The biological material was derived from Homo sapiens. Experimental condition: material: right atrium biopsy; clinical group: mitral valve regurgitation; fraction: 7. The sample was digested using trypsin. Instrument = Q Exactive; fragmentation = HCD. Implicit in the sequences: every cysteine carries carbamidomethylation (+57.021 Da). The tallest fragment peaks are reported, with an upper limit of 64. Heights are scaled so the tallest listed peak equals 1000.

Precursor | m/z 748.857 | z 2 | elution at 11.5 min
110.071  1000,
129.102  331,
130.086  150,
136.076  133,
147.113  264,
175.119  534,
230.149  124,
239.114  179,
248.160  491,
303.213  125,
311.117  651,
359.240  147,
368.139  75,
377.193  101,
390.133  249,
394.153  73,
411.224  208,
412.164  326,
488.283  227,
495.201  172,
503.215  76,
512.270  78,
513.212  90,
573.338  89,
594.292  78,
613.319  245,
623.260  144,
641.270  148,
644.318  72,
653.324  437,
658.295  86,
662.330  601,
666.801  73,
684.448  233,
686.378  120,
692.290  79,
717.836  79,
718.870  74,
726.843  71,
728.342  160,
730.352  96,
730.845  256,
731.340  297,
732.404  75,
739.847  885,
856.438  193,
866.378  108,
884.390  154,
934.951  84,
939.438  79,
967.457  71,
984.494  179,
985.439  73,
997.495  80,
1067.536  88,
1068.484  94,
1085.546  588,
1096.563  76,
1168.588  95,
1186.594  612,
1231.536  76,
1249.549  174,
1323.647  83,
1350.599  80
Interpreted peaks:
m/z 110.071: Imm-H
m/z 129.102: y(1)-18
m/z 130.086: y(1)-17
m/z 136.076: Imm-Y
m/z 147.113: y(1)
m/z 230.149: y(2)-18
m/z 239.114: HT internal
m/z 248.160: y(2)
m/z 311.117: b(2)
m/z 394.153: b(3)-18
m/z 411.224: y(3)
m/z 412.164: b(3)
m/z 495.201: b(4)-18
m/z 512.270: y(4)
m/z 513.212: b(4)
m/z 613.319: y(5)
m/z 623.260: b(5)-18
m/z 641.270: b(5)
m/z 653.324: y(11)-18(2+)
m/z 662.330: y(11)(2+)
m/z 666.801: b(11)-18(2+)
m/z 728.342: y(6)
m/z 739.847: prec-18(2+)
m/z 856.438: y(7)
m/z 866.378: b(7)-18
m/z 884.390: b(7)
m/z 984.494: y(8)
m/z 985.439: b(8)
m/z 1067.536: y(9)-18
m/z 1068.484: b(9)-18
m/z 1085.546: y(9)
m/z 1168.588: y(10)-18
m/z 1186.594: y(10)
m/z 1231.536: b(10)-18
m/z 1249.549: b(10)
m/z 1323.647: y(11)
m/z 1350.599: b(11)
ID: (ac)-MHTTQKDTTYTK - 0.99
Modifications: acetylation on the N-terminus
Chemical formula: C63H101N17O23S
Theoretical neutral mass: 1495.6977 Da
Share of listed intensity explained: 72%
Protein match: RNA-binding protein 24 (RBM24, Q9BX46)
Location: 1-12
Organism: Homo sapiens
Stretches of unproven order: none